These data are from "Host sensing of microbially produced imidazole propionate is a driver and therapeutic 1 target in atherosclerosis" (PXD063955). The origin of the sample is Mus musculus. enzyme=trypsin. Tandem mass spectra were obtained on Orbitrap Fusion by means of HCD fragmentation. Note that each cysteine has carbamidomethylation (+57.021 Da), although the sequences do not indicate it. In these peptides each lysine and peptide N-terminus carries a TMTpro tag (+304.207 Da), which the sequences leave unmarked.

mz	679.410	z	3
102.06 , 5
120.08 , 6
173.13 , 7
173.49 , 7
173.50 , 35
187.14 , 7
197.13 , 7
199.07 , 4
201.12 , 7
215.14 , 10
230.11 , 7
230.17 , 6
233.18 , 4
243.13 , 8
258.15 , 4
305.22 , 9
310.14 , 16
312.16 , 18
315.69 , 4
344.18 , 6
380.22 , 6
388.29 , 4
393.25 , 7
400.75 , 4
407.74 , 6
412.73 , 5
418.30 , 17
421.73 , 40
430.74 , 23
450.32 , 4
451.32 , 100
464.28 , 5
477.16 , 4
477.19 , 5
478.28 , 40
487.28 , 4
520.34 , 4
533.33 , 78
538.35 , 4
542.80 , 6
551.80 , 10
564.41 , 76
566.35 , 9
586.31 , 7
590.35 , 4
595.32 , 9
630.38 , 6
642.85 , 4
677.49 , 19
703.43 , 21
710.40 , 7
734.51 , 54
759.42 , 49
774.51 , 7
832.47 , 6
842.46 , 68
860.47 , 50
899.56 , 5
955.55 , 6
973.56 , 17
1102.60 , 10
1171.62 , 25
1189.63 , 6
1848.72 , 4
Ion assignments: 451.32 (y1 +K), 564.41 (y2 +I), 677.49 (y3 +L), 734.51 (y4 +G), 418.30 (b1 +L), 533.33 (b2 +D), 630.38 (b3 +P), 759.42 (b4 +E), 860.47 (b5 +T), 973.56 (b6 +L), 1102.60 (b7 +E), 1189.63 (b8 +S), 842.46 (b5-H2O), 955.55 (b6-H2O), 1171.62 (b8-H2O), 832.47 (a5), 173.13 (int SL-CO), 187.14 (int TL-CO), 197.13 (int TL-H2O), 201.12 (int SL), 215.14 (int TL), 243.13 (int LE), 258.15 (int SLG), 344.18 (int ETL), 102.06 (E immonium), 305.22 (cleaved tag)
ID: LDPETLESLGLIK (confidence 99%)
PTMs: only the fixed ones; Theoretical neutral mass: 2035.2062 Da; Source protein: THO complex subunit 2 (Thoc2, B1AZI6); Residues whose order the peaks leave open: none